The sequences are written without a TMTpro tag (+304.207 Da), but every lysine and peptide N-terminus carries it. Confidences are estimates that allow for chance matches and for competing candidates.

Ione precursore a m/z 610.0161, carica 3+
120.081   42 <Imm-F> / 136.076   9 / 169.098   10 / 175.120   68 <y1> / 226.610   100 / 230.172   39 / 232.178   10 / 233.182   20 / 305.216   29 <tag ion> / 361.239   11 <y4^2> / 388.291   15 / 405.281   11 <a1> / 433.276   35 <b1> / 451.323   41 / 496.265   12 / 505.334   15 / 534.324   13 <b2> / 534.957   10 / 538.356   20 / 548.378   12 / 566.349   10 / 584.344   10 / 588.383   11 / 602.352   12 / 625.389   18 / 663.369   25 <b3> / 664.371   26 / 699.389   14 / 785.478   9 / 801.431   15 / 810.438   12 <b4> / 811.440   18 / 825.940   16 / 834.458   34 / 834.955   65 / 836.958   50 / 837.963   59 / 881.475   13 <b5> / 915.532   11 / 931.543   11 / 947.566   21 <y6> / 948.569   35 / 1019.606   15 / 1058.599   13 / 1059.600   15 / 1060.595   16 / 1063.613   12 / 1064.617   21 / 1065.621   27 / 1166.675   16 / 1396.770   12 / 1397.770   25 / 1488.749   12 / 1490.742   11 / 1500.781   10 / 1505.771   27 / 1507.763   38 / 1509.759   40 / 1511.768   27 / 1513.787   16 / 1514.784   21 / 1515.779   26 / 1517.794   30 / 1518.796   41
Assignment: QTEFAPEGGKR
Estimated probability: 0.99
Competing matches: none close
PTMs: only the fixed ones
Elemental formula: C68[13C]14H132N18[15N]4O24
Theoretical neutral mass: 1827.0136 Da
Precursor mass error: +7.0 ppm
Protein match: ARL14 effector protein (Arl14ep, Q8BIX3)
Precursor neutral mass: 1827.026 Da
Order taken from the database: P6-E7, G8-K10

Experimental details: Source species: Mus musculus. Sample conditions: run type: fraction series; material: neocortex; fraction: basic pH fraction 64. The peptides result from digestion with trypsin. The fragmentation method was HCD, and the measurements were made on Orbitrap Exploris 480.